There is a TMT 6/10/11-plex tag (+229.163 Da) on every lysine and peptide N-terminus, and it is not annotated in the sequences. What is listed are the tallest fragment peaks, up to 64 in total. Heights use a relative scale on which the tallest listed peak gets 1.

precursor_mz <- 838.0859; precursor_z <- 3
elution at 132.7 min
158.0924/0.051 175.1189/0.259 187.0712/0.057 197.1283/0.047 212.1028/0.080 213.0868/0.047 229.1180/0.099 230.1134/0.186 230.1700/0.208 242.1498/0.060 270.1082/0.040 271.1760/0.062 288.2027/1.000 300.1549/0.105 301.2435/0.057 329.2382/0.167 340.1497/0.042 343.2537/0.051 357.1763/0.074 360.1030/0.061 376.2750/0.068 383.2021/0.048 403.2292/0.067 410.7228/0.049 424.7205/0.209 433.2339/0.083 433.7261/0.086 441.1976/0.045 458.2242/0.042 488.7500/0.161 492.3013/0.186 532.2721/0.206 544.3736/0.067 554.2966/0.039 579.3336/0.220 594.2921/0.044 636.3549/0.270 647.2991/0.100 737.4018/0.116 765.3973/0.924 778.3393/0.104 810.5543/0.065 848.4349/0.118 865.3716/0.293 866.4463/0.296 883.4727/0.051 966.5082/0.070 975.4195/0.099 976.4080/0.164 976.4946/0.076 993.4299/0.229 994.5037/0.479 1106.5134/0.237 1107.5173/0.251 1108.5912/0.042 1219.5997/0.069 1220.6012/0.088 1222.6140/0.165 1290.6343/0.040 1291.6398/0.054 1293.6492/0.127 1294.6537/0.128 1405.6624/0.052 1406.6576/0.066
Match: VYSGETQIDALIQSMDEDIR - 99%
Modifications: only the fixed ones
Formula: C104[13C]4H175N26[15N]O39S
Theoretical neutral mass: 2511.2366 Da
Error: -0.3 ppm
Matched intensity: 86%
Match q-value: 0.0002
Protein match: Stretchin-Mlck, isoform U (Strn-Mlck, A0A0B4KG35)
Protein positions: 1080-1099
Species: Drosophila melanogaster
Measured neutral mass: 2511.236 Da
Marked peaks: 158.0924: y1-NH3, 175.1189: y1, 187.0712: internal GE, 212.1028: internal TQ-H2O, 229.1180: internal ID, 230.1134: internal TQ, 230.1700: whole tag, 242.1498: internal QI, 271.1760: y2-NH3, 288.2027: y2, 300.1549: internal IDA, 301.2435: a1, 329.2382: b1, 357.1763: internal QID, 360.1030: internal DED, 403.2292: y3, 458.2242: internal TQID, 492.3013: b2, 532.2721: y4, 579.3336: b3, 636.3549: b4, 647.2991: y5, 737.4018: a5, 765.3973: b5, 778.3393: y6, 848.4349: b6-H2O, 865.3716: y7, 866.4463: b6, 966.5082: a7, 975.4195: y8-H2O, 976.4080: y8-NH3, 976.4946: b7-H2O, 993.4299: y8, 994.5037: b7, 1106.5134: y9, 1107.5173: y9 13C, 1219.5997: y10, 1220.6012: y10 13C, 1222.6140: b9, 1290.6343: y11, 1291.6398: y11 13C, 1293.6492: b10, 1294.6537: b10 13C, 1405.6624: y12, 1406.6576: y12 13C

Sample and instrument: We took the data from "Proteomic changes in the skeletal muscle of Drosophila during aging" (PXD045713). Sample from Drosophila melanogaster. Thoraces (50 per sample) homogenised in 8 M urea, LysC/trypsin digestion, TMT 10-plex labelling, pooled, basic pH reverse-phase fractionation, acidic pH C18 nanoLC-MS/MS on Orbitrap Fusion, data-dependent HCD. The sample: run type: fraction series; strain: w1118; material: thorax (skeletal muscle), male; mixed conditions: age 1 week and 8 weeks; fraction: 12. Protease used: trypsin. The instrument in this experiment was Orbitrap Fusion; ions were fragmented by HCD.